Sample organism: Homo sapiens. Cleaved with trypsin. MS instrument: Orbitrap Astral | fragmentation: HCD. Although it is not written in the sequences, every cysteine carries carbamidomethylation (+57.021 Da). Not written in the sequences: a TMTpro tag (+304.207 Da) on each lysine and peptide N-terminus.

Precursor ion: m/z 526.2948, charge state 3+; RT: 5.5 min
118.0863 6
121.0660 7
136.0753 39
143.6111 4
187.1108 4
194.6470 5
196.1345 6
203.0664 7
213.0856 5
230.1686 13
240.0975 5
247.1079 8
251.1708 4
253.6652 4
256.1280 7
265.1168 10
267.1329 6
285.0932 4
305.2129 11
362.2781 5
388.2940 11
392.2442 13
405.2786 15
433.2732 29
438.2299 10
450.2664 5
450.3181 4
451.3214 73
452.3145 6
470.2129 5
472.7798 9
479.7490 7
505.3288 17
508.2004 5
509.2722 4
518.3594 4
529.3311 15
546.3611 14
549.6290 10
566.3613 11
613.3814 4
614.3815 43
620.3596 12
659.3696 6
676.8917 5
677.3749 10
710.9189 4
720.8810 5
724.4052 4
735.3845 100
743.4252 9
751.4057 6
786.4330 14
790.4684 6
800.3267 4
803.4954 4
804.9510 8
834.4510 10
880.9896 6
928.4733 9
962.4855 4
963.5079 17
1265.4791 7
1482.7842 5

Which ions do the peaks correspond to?
451.3214 → y1
614.3815 → y2
743.4252 → y3
392.2442 → b1
505.3288 → b2
620.3596 → b3
735.3845 → b4
834.4510 → b5
963.5079 → b6
136.0753 → immonium Y
305.2129 → cleaved tag

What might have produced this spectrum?
SLDDVEYK
Probability: 0.99

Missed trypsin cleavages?
No site was missed.

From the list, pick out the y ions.
y1, y2 and y3.

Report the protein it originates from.
Laminin subunit alpha-2 (LAMA2, P24043), residues 157 to 164.

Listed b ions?
b1, b2, b3, b4, b5 and b6.